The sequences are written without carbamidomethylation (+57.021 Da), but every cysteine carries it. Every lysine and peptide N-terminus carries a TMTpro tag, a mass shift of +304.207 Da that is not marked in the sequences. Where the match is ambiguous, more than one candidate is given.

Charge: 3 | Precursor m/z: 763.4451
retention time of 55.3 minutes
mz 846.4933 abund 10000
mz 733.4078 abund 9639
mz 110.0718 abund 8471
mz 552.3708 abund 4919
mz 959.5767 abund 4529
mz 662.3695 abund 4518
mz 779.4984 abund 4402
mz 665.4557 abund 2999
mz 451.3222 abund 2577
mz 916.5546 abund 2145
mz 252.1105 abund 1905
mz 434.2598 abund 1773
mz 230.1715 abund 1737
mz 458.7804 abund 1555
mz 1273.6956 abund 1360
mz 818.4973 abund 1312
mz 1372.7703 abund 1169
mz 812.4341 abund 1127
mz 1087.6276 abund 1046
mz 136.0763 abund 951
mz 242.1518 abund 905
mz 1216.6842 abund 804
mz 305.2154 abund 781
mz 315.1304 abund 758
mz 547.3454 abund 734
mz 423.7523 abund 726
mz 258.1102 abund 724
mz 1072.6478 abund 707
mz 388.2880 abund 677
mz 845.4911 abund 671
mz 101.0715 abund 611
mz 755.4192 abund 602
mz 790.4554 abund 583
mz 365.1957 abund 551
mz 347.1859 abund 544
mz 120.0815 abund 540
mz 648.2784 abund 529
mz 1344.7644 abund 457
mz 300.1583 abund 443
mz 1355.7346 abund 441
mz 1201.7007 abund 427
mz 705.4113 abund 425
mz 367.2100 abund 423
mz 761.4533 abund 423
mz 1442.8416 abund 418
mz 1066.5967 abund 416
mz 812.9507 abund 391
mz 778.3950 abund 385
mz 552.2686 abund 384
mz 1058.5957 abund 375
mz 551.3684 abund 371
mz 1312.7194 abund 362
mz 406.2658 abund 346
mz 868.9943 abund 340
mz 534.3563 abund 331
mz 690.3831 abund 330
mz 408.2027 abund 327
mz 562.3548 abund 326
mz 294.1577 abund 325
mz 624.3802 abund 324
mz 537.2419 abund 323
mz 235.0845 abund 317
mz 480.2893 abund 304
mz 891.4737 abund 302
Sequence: ELDAIIQEGVHNITK
Estimated confidence: firm
Molecular formula: C89[13C]14H172N22[15N]4O31
Calculated mass: 2287.3033 Da
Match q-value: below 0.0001
Protein: ATP-dependent RNA helicase SUPV3L1, mitochondrial (Supv3l1, Q80YD1)
Position in protein: 661-675
Taxon: Mus musculus
Peaks accounted for:
mz,ion
101.0715,imm. Q
110.0718,imm. H
242.1518,int(IQ)
252.1105,int(HN)
258.1102,int(QE)
294.1577,int(GVH)
300.1583,int(LDA)
305.2154,cleaved tag
315.1304,int(QEG)
365.1957,int(HNI)
406.2658,a1
408.2027,int(GVHN)
434.2598,b1
451.3222,y1
458.7804,y5 2+
534.3563,y2-H2O
547.3454,b2
552.3708,y2
662.3695,b3
665.4557,y3
705.4113,a4
733.4078,b4
755.4192,b11 2+
779.4984,y4
812.4341,b12 2+
818.4973,a5
846.4933,b5
868.9943,b13 2+
916.5546,y5
959.5767,b6
1072.6478,y7
1087.6276,b7
1201.7007,y8
1216.6842,b8
1273.6956,b9
1312.7194,y9-NH3
1355.7346,b10-NH3
1372.7703,b10
1442.8416,y10

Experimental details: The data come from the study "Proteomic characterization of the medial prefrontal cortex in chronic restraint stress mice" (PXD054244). The sample was taken from Mus musculus. Sample details: material: medial prefrontal cortex. Proteins were cut into peptides with trypsin. The mass spectrometer used for acquisition was Orbitrap Fusion Lumos.